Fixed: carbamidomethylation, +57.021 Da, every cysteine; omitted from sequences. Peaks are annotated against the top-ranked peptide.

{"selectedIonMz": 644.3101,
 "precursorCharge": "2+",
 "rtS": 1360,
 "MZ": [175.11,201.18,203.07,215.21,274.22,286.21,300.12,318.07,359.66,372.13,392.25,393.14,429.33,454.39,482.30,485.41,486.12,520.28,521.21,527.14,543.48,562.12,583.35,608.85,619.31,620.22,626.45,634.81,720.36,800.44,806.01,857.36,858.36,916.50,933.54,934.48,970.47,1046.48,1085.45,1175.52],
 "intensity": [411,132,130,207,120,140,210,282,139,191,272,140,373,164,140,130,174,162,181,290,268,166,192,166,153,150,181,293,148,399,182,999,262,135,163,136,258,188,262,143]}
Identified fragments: 274.22 y2 | 482.30 y4 | 583.35 y5 | 372.13 y6^2+ | 800.44 y7 | 857.36 y8 | 429.33 y8^2+ | 970.47 y9 | 1085.45 y10 | 543.48 y10^2+ | 203.07 b2 | 318.07 b3 | 300.12 b3-H2O | 527.14 b6-H2O | 175.11 y1 or a2 | 858.36 y8 13C
Potential peptides:
* TTDLGGCTAHVR: 99%
Modifications: only the fixed ones
Precursor error: +1.5 ppm
Intensity explained: 54%
Bonds covered: 8 of 11
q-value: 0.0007
Taxon: Danio rerio
Precursor neutral mass: 1286.606 Da
Order not shown by the fragments: A9-H10, V11-R12

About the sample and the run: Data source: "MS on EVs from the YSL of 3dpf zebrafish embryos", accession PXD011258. Sample origin: Danio rerio. Proteins were subjected to digestion with trypsin. The instrument was LTQ Orbitrap, and the fragmentation method was HCD. Fragment m/z values are accurate only to about 0.5.